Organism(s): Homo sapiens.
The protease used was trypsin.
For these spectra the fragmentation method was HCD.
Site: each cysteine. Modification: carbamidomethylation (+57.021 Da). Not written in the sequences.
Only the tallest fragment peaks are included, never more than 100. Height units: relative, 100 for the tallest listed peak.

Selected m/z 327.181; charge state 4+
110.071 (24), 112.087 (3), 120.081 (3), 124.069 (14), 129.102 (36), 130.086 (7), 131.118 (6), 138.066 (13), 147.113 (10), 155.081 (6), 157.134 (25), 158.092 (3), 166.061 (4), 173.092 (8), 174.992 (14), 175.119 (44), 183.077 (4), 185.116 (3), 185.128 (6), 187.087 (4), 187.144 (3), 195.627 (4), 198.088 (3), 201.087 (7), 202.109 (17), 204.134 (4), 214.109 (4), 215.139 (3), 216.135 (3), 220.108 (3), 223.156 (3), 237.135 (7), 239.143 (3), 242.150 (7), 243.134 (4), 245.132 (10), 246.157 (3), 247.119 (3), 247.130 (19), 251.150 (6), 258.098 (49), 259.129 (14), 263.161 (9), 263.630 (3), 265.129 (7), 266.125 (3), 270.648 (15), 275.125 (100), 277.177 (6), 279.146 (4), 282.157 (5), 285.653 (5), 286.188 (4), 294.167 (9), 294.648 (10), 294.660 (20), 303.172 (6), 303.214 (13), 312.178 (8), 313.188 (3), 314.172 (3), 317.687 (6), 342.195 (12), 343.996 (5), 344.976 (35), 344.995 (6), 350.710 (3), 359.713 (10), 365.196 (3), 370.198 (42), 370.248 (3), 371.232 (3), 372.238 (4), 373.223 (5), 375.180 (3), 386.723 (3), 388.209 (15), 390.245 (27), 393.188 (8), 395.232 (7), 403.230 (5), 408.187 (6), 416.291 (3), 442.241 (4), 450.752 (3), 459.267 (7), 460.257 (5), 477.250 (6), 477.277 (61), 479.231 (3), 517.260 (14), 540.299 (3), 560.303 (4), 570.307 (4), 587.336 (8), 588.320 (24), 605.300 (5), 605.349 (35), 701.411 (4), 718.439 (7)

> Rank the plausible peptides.
HHLEALQSSKR
Conf.: confident

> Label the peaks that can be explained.
b2 275.125
y4 477.277
y1 175.119
b3-H2O 370.198
y3 390.245
internal AL-CO 157.134
Imm-H 110.071
y5-NH3^2+ 294.660
a2 247.130
b3 388.209
b4^2+ 259.129
b2^2+ 138.066
y2 303.214
b5^2+ 294.648
y6^2+ 359.713
y5-H2O^2+ 294.167
internal EA-CO 173.092
internal EA 201.087
y4-H2O 459.267
internal LQ 242.150
y7^2+ 395.232
internal HL 251.150
internal AL 185.128
y5^2+ 303.172
y3-NH3 373.223
internal LE 243.134
y2-NH3 286.188
internal EA-H2O 183.077
y3^2+ 195.627
y3-H2O 372.238
Imm-R-NH3 112.087
internal LE-CO 215.139
internal ALQ 313.188
internal LEA 314.172
y7-NH3^2+ 386.723
y4^2+ 239.143
internal SK 216.135
y8-H2O^2+ 450.752
y1-NH3 158.092
y6-H2O^2+ 350.710
internal HL-CO 223.156

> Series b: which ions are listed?
b2, b3, b4 and b5.

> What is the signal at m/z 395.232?
m/z 395.232: y7^2+, the last 7 residues (ALQSSKR), charge 2+.

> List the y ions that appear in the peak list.
y1, y2, y3, y4, y5, y6 and y7.